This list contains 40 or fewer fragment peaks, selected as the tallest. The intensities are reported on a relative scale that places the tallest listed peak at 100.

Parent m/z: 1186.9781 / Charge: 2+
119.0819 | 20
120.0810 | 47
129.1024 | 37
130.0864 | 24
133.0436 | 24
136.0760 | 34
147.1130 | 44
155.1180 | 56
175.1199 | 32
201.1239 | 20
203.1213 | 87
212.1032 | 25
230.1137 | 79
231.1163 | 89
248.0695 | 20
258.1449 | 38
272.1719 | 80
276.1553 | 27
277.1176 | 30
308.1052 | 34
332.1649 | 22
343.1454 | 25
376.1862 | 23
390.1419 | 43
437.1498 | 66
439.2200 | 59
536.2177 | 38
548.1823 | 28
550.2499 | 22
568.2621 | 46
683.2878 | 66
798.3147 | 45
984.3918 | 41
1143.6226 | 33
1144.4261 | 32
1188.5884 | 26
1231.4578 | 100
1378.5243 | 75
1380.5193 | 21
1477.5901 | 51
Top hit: VMTQC(+57.02)FEVFSC(+57.02)WDDEYEK
Match confidence: 99%
Modifications: carbamidomethylation on C5 and carbamidomethylation on C11 | Precursor error: -0.8 ppm | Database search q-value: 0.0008 | Neutral mass: 2371.942 Da
Ions assigned:
119.0819 | 20 = ?
120.0810 | 47 = imm F
129.1024 | 37 = y1-H2O
130.0864 | 24 = y1-NH3
133.0436 | 24 = imm C(cam)
136.0760 | 34 = imm Y
147.1130 | 44 = y1
155.1180 | 56 = ?
175.1199 | 32 = ?
201.1239 | 20 = ?
203.1213 | 87 = a2
212.1032 | 25 = TQ-H2O internal
230.1137 | 79 = TQ internal
231.1163 | 89 = b2
248.0695 | 20 = SC(+57.02) internal
258.1449 | 38 = y2-H2O
272.1719 | 80 = ?
276.1553 | 27 = y2
277.1176 | 30 = FE internal
308.1052 | 34 = C(+57.02)F internal
332.1649 | 22 = b3
343.1454 | 25 = ?
376.1862 | 23 = FEV internal
390.1419 | 43 = TQC(+57.02) internal
437.1498 | 66 = C(+57.02)FE internal
439.2200 | 59 = y3
536.2177 | 38 = C(+57.02)FEV internal
548.1823 | 28 = ?
550.2499 | 22 = y4-H2O
568.2621 | 46 = y4
683.2878 | 66 = y5
798.3147 | 45 = y6
984.3918 | 41 = y7
1143.6226 | 33 = ?
1144.4261 | 32 = y8
1188.5884 | 26 = ?
1231.4578 | 100 = y9
1378.5243 | 75 = y10
1380.5193 | 21 = ?
1477.5901 | 51 = y11

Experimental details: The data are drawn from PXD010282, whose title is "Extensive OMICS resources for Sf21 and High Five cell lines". The study's record names Spodoptera frugiperda and Trichoplusia ni. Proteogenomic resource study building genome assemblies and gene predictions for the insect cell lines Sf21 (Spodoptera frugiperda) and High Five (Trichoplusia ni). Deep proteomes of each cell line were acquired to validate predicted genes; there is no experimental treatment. Protease for the digest: trypsin. Fragment m/z values are singly charged equivalents where a charge could be assigned, and as recorded otherwise.